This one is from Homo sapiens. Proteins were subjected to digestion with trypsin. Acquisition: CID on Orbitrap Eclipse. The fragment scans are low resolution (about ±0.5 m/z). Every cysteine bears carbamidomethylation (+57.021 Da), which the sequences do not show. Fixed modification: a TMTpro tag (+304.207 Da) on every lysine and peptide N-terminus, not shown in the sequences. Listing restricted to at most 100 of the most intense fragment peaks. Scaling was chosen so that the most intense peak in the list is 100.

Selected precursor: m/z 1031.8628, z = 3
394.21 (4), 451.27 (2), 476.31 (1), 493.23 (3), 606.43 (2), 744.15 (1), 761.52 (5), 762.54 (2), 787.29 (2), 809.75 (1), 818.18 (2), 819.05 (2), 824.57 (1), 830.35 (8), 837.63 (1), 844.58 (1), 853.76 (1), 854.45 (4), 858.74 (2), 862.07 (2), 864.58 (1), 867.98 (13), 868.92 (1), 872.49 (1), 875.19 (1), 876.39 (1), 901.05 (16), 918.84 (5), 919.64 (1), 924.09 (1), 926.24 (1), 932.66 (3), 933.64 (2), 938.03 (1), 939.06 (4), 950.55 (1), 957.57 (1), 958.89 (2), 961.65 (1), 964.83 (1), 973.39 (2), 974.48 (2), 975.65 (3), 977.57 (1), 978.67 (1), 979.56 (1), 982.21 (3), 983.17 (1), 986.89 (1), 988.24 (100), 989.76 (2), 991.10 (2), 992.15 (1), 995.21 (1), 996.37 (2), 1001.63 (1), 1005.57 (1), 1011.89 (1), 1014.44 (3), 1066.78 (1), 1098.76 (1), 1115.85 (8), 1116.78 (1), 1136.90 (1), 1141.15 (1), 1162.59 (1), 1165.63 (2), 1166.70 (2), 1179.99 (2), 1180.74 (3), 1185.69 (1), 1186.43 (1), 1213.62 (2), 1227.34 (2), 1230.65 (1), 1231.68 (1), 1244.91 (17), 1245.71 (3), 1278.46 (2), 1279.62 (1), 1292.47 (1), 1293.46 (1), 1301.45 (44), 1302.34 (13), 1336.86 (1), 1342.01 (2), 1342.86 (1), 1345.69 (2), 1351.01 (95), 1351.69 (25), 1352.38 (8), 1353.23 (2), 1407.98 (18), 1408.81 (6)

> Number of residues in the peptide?
Number of residues: 23.

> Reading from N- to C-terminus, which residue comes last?
Residue: asparagine (N).

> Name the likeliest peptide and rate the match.
IFDEENILNELNDPLREEIVNFN
Confidence in the match: confident, 99%

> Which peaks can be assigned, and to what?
{"y3": 394.21, "y4": 493.23, "y13++": 787.29, "b13++": 932.66, "b16++": 1115.85, "b18++": 1244.91, "b19++": 1301.45, "b20++": 1351.01, "b21++": 1407.98}

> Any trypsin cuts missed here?
1 (after R16).

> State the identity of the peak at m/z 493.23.
The peak at m/z 493.23 comes from y4, that is, the last 4 residues (VNFN), charge 1+.

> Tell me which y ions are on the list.
y3, y4 and y13.

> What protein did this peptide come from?
Potassium/sodium hyperpolarization-activated cyclic nucleotide-gated channel 1 (HCN1, O60741), residues 443 to 465.